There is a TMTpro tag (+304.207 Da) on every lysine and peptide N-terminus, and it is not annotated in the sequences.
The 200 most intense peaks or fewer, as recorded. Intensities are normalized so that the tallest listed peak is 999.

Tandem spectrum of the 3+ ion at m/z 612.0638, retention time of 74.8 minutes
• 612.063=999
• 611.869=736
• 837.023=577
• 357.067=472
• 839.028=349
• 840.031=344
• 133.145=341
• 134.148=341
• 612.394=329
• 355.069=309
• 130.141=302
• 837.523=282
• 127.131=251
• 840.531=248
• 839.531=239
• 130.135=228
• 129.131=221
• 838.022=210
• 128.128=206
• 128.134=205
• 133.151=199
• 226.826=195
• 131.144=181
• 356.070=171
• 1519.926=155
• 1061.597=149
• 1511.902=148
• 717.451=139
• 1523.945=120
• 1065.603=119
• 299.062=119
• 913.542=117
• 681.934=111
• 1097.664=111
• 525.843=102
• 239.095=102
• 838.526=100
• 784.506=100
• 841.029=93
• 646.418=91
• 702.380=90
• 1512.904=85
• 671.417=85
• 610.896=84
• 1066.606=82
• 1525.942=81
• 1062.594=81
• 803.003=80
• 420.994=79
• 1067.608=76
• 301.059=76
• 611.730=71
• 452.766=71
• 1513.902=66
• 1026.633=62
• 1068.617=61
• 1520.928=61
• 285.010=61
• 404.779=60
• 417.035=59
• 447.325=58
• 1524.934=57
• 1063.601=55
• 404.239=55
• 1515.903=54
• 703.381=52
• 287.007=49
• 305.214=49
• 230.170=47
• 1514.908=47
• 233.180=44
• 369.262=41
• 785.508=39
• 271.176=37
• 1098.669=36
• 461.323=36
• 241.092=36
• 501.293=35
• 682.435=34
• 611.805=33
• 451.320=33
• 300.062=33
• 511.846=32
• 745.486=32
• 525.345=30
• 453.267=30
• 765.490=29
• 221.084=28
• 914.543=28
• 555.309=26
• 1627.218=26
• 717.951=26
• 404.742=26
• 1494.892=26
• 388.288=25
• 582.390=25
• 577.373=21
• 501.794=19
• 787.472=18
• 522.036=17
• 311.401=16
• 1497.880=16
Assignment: KAIEIGAAALIR (confidence 0.99)
Modifications: only the fixed ones
Chemical formula: C71[13C]14H150N18[15N]4O21
Explained intensity: 41%
Bonds covered: 8 of 11
Neutral mass: 1833.170 Da
Residues whose order the peaks leave open: G6-A7, L10-R12
Annotated peaks: {"671.417": "y7", "784.506": "y8", "913.542": "y9", "1026.633": "y10", "1097.664": "y11", "369.262": "b1^2+", "404.779": "b2^2+", "461.323": "b3^2+", "525.843": "b4^2+", "582.390": "b5^2+", "646.418": "b7^2+", "681.934": "b8^2+", "717.451": "b9^2+", "271.176": "y2-NH3", "765.490": "b10-NH3^2+", "612.063": "p^3+", "305.214": "whole tag", "127.131": "tag reporter", "128.128": "tag reporter", "128.134": "tag reporter", "129.131": "tag reporter", "130.135": "tag reporter", "130.141": "tag reporter", "131.144": "tag reporter", "133.145": "tag reporter", "133.151": "tag reporter", "134.148": "tag reporter", "612.394": "p^3+ isotope", "682.435": "b8^2+ isotope", "717.951": "b9^2+ isotope", "785.508": "y8 isotope", "914.543": "y9 isotope", "1098.669": "y11 isotope"}

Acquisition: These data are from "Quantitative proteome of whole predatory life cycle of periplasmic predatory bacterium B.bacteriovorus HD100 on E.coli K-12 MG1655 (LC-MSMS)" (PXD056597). The material is from Bdellovibrio bacteriovorus HD100. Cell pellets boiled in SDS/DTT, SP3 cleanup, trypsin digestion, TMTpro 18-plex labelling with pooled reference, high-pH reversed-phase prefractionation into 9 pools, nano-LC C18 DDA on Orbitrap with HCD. Sample details: strain: HD100 and K-12 MG1655; material: cell pellet; genotype: wild type; medium: Ca/HEPES buffer. Cleaved with trypsin. The mass spectrometer used for acquisition was Orbitrap Fusion Lumos.